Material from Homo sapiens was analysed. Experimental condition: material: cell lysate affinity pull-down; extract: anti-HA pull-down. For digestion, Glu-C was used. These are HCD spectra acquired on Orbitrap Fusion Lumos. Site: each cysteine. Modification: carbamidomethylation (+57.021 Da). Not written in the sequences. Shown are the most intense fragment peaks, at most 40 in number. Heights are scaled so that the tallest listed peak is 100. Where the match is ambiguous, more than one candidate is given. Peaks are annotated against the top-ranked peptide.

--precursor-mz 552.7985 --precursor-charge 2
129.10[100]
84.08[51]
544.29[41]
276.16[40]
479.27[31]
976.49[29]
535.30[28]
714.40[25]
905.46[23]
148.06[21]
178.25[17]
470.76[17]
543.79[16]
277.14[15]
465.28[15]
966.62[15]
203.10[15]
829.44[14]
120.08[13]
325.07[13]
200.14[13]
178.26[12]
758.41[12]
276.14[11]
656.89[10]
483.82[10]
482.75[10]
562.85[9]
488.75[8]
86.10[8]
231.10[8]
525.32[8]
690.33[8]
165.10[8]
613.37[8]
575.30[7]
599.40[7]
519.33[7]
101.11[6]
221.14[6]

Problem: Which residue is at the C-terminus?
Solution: E, that is, glutamate.

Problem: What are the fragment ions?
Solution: immonium K-NH3 84.08, prec-NH3 2+ 544.29, b9 2+ 479.27, y9 976.49, y8 905.46, y1 148.06, b9-NH3 2+ 470.76, prec-H2O 2+ 543.79, b2 200.14, y9 2+ 488.75, immonium L/I 86.10, y6 690.33, y5 575.30, a1 101.11

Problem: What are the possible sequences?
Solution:
1. KASKDKEGLE	very strong

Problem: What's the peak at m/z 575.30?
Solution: The ion at m/z 575.30 is y5, corresponding to the last 5 residues (KEGLE), charge 1+.

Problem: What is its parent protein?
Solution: Nostrin (NOSTRIN, Q8IVI9), residues 315 to 324.

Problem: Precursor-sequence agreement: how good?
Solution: Error +0.2 ppm vs. calculated m/z 552.7984.

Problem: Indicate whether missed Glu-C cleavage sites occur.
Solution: 1, C-terminal to E7.